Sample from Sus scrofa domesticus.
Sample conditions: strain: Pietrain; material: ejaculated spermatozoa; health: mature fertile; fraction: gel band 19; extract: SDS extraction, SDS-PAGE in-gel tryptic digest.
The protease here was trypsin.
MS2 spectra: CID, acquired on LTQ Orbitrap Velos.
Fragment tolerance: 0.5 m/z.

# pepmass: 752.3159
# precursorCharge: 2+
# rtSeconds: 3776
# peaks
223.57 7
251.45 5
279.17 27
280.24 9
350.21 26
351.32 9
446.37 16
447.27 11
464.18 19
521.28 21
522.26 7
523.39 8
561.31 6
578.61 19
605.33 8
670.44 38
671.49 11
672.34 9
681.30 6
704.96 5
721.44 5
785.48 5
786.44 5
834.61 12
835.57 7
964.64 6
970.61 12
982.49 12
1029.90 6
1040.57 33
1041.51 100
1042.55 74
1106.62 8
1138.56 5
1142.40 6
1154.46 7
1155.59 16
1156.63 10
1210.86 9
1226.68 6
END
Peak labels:
523.39 y4
670.44 y5
1040.57 y8
1154.46 y9
279.17 b2
350.21 b3
464.18 b4
561.31 b5
721.44 b6
834.61 b7
446.37 b4-H2O
964.64 b8-NH3
351.32 b3+i
671.49 y5+i
835.57 b7+i
Leading candidate: (fo)-SYANPC(cam)IFC(cam)SEK - 0.85
Calculated monoisotopic mass: 1502.6170 Da
Precursor error: +0.2 ppm
Matched intensity: 38%
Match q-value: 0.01
Residues whose order the peaks leave open: S1-Y2, C9-K12